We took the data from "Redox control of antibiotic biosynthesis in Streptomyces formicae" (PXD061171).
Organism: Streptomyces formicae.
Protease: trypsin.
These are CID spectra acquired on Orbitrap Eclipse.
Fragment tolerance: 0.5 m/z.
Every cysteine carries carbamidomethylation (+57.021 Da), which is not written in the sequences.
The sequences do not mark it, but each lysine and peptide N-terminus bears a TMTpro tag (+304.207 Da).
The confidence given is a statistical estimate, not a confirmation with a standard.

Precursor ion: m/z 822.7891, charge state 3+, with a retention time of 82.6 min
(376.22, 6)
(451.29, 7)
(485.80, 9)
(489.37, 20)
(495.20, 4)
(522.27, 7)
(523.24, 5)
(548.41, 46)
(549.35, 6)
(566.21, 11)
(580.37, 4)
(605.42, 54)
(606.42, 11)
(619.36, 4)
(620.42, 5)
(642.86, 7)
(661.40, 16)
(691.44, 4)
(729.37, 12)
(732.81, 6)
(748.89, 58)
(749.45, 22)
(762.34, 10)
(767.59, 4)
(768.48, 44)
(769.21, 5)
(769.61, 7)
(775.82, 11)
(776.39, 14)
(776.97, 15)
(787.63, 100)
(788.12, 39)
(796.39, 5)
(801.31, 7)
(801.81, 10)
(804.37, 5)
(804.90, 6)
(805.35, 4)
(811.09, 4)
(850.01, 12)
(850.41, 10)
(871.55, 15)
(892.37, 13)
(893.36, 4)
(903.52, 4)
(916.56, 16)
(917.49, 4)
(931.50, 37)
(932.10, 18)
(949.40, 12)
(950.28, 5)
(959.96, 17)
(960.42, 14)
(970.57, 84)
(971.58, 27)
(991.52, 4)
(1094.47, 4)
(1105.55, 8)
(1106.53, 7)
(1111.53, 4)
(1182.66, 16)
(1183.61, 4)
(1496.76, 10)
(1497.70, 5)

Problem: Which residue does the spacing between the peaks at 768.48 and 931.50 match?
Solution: Difference 163.02, in line with tyrosine (Y) (residue mass 163.06).

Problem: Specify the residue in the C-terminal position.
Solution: It is lysine (K).

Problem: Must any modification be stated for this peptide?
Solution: No, there is none to report.

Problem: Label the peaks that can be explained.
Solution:
451.29  y1
485.80  b6(2+)
548.41  y2
549.35  y2 13C
605.42  y3
606.42  y3 13C
642.86  y10(2+)
661.40  b3
691.44  y11-18(2+)
748.89  y12(2+)
768.48  y4
850.01  b14(2+)
871.55  b5
903.52  y15(2+)
931.50  y5
959.96  y16(2+) or b16(2+)
970.57  b6
971.58  b6 13C
1182.66  b8
1183.61  b8 13C
1496.76  y12
1497.70  y12 13C

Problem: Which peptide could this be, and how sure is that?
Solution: QDLPLVPDPGGAAYYGPK - 99%